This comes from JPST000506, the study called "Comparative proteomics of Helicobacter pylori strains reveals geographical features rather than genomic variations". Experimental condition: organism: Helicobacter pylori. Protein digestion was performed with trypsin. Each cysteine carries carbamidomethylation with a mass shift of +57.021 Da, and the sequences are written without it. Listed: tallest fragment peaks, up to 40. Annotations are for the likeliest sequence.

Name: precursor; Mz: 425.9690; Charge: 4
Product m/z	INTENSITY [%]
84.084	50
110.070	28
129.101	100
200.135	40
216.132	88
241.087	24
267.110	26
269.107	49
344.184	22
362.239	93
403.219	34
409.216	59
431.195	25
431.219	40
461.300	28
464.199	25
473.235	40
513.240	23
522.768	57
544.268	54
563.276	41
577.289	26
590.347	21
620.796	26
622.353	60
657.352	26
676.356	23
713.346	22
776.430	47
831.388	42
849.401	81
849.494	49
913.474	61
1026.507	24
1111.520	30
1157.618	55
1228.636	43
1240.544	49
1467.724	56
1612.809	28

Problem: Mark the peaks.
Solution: 362.24 (y3+ +SKK); 461.30 (y4+ +V); 590.35 (y5+ +E); 776.43 (y7+ +AD); 913.47 (y8+ +H); 522.77 (y9++ +M); 1157.62 (y10+ +L); 1228.64 (y11+ +A); 216.13 (b2+ +SK); 473.24 (b4+ +QE); 544.27 (b5+ +A); 657.35 (b6+ +L); 1111.52 (b10+); 1240.54 (b11+ +E); 620.80 (b11++); 129.10 (y1-H2O+); 344.18 (y6-H2O++); 1026.51 (y9-H2O+); 1467.72 (y13-H2O+); 269.11 (int MH); 110.07 (Imm-H)

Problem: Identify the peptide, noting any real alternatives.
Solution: SKQEALMHADEVSKK - 99%

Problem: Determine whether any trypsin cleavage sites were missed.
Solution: Count: 2. Location: after K2 and K14.